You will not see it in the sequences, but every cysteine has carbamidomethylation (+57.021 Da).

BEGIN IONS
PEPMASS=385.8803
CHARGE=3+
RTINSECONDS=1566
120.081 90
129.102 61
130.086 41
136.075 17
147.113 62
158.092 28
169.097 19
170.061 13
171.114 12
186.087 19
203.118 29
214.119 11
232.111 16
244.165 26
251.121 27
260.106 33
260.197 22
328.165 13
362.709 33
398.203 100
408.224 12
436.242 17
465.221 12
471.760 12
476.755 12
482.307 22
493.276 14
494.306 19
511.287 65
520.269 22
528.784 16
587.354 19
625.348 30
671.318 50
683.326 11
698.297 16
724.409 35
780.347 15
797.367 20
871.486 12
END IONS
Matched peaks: y_1 (147.113), y_2 (260.197), y_5 (587.354), y_6 (724.409), y_6(2+) (362.709), y_7 (871.486), y_7(2+) (436.242), y_8(2+) (471.760), y_9(2+) (528.784), b_2 (214.119), b_6 (683.326), b_7 (797.367), y_1-H2O (129.102), y_1-NH3 (130.086), y_9-NH3(2+) (520.269), b_7-NH3 (780.347), int HNNV (465.221), immonium F (120.081)
Best hit: VNAFHNNVIK
Match probability: 99%
Calculated mass: 1154.6196 Da | Precursor mass error: -0.5 ppm | Share of listed intensity explained: 46% | Cleavages seen: 9 of 9 | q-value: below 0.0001 | Protein: Vitellogenin domain-containing protein (pum2, A0A8C4GTF6) | Residues: 3226-3235 | Protein's organism: Dicentrarchus labrax | Residues whose order the peaks leave open: none

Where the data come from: The sample derives from Dicentrarchus labrax. Conditions of this sample: material: blood serum. Protein digestion was performed with trypsin. Measured on Orbitrap Exploris 480.